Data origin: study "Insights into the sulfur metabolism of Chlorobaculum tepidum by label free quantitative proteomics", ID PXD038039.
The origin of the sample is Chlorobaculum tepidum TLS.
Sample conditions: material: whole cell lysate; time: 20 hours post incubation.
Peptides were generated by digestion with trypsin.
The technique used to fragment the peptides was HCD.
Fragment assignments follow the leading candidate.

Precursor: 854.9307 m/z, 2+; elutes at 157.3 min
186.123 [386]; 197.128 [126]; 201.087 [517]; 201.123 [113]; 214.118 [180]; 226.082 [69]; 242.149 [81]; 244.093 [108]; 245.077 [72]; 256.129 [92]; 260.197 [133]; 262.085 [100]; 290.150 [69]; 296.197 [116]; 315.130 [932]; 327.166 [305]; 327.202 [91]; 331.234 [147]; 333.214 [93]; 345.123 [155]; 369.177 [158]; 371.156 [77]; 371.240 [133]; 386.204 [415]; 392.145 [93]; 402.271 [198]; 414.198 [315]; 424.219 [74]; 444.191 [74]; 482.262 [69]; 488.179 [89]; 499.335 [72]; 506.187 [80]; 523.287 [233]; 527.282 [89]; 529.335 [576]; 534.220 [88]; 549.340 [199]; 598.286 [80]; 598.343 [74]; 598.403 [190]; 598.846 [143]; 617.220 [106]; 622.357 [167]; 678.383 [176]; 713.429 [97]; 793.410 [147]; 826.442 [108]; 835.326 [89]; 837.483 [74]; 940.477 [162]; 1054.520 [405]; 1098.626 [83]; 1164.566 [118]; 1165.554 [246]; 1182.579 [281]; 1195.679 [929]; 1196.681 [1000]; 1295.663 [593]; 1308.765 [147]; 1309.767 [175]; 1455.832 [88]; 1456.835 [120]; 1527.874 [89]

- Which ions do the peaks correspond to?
  260.197 y2
331.234 y3
402.271 y4
549.340 y5
678.383 y6
793.410 y7
940.477 y8
1054.520 y9
1182.579 y10
1295.663 y11
201.087 b2
315.130 b3
414.198 b4
527.282 b5
1164.566 y10-H2O
1165.554 y10-NH3
386.204 a4
290.150 internal-FAA
327.202 internal-NVL
392.145 internal-FDE
506.187 internal-NFDE

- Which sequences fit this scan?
  1. AENVLQNFDEFAALK - 0.99
Probably mixed in: GGM(ox)TVSLSGVEAFLPGSQIDVKPVR (3+, m/z 854.12): b3 262.085, y3 371.240, y4 499.335, y5 598.403, y6 713.429, y10 1098.626, y11 1195.679, y12 1308.765, y13 1455.832